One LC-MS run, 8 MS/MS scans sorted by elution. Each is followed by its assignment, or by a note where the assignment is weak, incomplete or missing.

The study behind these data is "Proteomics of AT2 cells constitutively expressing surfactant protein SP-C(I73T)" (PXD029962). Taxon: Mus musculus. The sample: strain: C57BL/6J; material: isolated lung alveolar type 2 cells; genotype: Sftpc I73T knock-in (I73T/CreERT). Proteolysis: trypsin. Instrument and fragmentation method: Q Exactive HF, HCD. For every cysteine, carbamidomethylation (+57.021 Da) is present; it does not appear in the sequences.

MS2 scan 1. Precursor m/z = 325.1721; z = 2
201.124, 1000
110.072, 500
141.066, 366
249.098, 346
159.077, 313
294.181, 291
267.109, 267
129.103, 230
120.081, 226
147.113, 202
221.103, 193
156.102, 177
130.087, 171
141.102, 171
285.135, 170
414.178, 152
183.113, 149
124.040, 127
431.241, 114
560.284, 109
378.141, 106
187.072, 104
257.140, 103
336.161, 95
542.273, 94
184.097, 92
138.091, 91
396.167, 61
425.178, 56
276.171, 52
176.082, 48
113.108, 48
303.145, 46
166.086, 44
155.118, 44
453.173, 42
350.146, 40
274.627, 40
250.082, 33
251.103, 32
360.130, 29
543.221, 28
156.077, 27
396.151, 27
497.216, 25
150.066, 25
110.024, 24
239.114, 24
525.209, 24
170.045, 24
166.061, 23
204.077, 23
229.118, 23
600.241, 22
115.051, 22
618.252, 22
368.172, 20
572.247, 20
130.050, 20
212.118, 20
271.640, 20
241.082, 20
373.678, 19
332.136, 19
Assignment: not identified
Precursor neutral mass: 648.330 Da

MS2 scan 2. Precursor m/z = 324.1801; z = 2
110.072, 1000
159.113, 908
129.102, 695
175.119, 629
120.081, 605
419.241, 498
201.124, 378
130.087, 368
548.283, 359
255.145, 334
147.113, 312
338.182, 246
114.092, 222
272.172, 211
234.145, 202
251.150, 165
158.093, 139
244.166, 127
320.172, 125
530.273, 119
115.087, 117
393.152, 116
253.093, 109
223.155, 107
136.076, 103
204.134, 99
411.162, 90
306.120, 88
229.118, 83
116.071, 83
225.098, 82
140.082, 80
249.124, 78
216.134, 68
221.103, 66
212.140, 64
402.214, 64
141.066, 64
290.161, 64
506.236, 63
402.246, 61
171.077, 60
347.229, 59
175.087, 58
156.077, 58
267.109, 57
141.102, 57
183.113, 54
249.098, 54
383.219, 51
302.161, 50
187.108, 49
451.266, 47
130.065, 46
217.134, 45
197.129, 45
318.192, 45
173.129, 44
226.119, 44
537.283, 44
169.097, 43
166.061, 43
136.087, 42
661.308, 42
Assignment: no peptide assigned
Precursor neutral mass: 646.346 Da

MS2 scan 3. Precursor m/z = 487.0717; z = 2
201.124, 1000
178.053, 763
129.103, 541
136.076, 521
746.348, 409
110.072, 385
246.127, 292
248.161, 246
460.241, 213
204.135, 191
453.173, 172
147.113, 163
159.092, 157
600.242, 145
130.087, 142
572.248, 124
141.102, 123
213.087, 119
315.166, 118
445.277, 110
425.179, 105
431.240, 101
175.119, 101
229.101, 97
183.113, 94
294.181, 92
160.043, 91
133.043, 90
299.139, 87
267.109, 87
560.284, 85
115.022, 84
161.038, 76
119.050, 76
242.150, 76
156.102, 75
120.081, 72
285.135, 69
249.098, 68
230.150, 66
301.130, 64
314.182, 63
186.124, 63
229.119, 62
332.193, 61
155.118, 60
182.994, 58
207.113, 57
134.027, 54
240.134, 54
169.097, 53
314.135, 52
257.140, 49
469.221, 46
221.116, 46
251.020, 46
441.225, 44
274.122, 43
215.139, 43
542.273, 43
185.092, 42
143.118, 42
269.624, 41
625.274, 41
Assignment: unassigned
Precursor neutral mass: 972.129 Da

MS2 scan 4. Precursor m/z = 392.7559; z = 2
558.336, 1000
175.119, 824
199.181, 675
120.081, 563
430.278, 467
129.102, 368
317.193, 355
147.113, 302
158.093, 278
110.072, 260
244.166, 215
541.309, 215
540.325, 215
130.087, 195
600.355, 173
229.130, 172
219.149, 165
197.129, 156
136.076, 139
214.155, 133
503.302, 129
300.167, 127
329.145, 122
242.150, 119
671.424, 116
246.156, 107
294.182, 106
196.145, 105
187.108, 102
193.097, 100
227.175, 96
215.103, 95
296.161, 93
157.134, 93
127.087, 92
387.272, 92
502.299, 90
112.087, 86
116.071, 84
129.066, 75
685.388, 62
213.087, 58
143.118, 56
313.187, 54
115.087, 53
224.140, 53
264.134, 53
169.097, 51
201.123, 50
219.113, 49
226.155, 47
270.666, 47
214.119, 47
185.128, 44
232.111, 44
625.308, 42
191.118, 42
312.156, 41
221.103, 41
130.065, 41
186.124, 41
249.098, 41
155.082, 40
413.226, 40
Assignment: LIQIAAR, 95%
Precursor neutral mass: 783.497 Da
Peaks accounted for: y5 558.336, y1 175.119, a2 199.181, y4 430.278, y3 317.193, y1-NH3 158.093, y5-NH3 541.309, y2-NH3 229.130, int(IQ-CO) 214.155, y3-NH3 300.167, int(IQ) 242.150, y6 671.424, y2 246.156, b2 227.175, int(IA-CO) 157.134, Imm-R-NH3 112.087, int(QIA) 313.187, int(IA) 185.128

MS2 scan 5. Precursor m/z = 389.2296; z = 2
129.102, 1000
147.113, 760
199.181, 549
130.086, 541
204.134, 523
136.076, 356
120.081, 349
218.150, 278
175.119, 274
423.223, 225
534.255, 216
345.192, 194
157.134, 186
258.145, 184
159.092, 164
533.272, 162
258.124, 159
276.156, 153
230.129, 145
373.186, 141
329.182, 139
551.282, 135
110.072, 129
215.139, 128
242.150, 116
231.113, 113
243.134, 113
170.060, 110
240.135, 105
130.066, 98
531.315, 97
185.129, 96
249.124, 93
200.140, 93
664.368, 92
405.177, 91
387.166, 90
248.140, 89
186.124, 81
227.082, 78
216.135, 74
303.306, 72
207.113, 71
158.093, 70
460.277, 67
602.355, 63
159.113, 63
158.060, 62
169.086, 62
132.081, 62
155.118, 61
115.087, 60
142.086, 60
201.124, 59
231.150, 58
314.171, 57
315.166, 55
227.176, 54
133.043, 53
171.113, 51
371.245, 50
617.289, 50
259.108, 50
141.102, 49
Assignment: no reliable match
Precursor neutral mass: 776.445 Da

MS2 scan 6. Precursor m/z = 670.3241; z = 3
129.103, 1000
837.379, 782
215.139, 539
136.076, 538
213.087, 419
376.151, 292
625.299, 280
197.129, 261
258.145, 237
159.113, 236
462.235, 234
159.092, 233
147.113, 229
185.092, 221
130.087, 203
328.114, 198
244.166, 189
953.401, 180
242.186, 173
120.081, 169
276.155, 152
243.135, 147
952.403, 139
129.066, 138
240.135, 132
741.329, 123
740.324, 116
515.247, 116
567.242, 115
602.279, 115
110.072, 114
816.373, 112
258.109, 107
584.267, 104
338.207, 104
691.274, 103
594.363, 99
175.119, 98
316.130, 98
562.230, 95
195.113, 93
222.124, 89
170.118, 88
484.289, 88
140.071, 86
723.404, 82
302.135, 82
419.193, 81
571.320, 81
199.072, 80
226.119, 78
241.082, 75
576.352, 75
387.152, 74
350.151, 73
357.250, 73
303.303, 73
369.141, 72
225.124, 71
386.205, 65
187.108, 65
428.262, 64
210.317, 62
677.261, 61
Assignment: unknown
Precursor neutral mass: 2007.950 Da

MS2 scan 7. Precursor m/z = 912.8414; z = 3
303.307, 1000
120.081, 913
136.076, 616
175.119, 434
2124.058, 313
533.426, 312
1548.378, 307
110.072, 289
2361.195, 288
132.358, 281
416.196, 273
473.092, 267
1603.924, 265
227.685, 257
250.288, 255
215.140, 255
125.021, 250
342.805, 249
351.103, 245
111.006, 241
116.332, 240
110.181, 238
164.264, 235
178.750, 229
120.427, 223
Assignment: none found
Precursor neutral mass: 2735.502 Da

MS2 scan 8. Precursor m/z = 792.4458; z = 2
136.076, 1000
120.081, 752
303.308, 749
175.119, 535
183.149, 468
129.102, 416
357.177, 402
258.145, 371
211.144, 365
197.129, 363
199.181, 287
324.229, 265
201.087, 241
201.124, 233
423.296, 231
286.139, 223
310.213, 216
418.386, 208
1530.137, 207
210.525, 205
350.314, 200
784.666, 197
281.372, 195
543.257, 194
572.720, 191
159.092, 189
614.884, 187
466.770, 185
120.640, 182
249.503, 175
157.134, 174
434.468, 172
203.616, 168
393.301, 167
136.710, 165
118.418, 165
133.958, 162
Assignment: unknown
Precursor neutral mass: 1582.877 Da